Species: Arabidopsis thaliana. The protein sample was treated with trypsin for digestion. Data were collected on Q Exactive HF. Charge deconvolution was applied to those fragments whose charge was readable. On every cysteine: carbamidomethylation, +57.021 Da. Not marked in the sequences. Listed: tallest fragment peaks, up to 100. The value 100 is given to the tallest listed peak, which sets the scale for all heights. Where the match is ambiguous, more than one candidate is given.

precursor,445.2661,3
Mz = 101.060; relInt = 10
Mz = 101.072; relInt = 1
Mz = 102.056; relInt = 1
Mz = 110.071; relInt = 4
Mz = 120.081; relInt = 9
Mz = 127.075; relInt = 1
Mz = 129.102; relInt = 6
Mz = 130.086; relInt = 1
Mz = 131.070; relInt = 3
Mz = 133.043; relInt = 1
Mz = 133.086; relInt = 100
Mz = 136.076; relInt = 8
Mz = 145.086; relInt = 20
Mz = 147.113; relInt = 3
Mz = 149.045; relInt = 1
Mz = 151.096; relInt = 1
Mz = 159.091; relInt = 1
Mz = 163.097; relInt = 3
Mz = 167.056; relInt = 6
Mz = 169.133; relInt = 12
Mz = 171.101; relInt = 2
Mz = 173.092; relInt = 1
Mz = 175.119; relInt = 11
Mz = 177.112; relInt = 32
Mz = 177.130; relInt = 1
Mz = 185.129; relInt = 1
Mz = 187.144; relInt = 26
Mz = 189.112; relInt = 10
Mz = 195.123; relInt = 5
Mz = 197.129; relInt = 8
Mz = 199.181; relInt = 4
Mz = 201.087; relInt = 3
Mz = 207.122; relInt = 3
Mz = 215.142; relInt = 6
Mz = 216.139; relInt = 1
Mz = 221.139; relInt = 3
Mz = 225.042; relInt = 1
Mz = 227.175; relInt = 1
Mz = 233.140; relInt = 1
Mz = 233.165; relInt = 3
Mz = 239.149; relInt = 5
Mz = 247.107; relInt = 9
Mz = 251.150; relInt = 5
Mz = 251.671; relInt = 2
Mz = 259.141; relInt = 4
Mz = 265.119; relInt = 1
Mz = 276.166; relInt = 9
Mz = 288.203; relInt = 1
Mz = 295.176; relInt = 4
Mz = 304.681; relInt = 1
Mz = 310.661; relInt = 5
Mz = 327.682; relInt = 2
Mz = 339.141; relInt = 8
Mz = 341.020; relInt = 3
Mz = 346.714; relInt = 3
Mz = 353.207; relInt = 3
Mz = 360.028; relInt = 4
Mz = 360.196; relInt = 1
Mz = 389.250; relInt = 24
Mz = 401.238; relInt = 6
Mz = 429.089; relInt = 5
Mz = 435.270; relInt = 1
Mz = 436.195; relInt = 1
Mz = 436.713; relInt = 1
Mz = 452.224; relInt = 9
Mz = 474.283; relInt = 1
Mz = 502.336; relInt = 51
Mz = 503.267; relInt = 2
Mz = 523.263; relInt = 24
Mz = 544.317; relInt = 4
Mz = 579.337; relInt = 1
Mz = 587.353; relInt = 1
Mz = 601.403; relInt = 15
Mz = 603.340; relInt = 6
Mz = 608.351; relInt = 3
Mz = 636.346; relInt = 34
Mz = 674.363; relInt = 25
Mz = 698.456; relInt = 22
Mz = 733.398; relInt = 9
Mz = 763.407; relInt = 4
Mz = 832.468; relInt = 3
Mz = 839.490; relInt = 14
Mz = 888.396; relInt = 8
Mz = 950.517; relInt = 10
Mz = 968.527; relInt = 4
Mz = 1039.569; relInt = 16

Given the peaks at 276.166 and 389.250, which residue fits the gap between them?
The spacing of 113.084 matches leucine or isoleucine (L/I), whose residue mass is 113.084.

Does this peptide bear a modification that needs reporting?
No reportable modification.

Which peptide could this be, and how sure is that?
NSHIALPVILTR, probability 0.99

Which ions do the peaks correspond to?
110.071 = H immonium | 175.119 = y(1) | 251.671 = y(4)(2+) | 259.141 = y(2)-17 | 276.166 = y(2) | 339.141 = b(3) | 389.250 = y(3) | 435.270 = int(HIAL) | 452.224 = b(4) | 502.336 = y(4) | 523.263 = b(5) | 601.403 = y(5) | 608.351 = a(6) | 636.346 = b(6) | 698.456 = y(6) | 733.398 = b(7) | 832.468 = b(8)